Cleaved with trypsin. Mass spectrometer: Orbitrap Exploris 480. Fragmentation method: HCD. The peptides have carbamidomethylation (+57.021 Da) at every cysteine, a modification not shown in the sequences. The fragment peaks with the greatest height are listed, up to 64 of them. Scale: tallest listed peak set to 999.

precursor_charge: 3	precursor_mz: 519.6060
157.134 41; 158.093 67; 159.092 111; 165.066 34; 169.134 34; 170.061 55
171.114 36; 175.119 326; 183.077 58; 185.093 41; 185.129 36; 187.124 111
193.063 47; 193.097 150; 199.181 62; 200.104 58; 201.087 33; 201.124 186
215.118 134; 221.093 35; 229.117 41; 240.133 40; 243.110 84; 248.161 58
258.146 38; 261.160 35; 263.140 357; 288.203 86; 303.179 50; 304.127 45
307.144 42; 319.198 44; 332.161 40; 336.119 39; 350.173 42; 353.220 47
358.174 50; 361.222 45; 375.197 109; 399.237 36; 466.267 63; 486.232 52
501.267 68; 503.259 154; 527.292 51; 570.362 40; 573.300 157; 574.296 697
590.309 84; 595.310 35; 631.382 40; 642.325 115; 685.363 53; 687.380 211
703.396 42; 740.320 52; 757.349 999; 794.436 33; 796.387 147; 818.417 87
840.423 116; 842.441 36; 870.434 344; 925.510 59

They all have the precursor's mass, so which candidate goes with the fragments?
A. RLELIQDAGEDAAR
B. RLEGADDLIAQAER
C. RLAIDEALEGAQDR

B: RLEGADDLIAQAER. Matches among the b and y ions: 2 for A, 10 for B and 1 for C.

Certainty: 99%
Explained peaks:
* 157.134 = internal-IA-CO
* 158.093 = y1-NH3
* 175.119 = y1
* 183.077 = internal-AE-H2O
* 185.129 = internal-IA
* 200.104 = internal-AQ
* 201.087 = internal-AE
* 201.124 = internal-DL-CO
* 229.117 = internal-DL
* 358.174 = y3-NH3
* 375.197 = y3
* 399.237 = b3
* 486.232 = y4-NH3
* 503.259 = y4
* 527.292 = b5
* 574.296 = y5
* 642.325 = b6
* 687.380 = y6
* 740.320 = b7-NH3
* 757.349 = b7
* 842.441 = a8
* 870.434 = b8
Further peaks fit a co-eluting peptide: GYDIMNVAR (2+, m/z 519.75): b2 221.093, b3 336.119, y5 590.309, y6 703.396, y7 818.417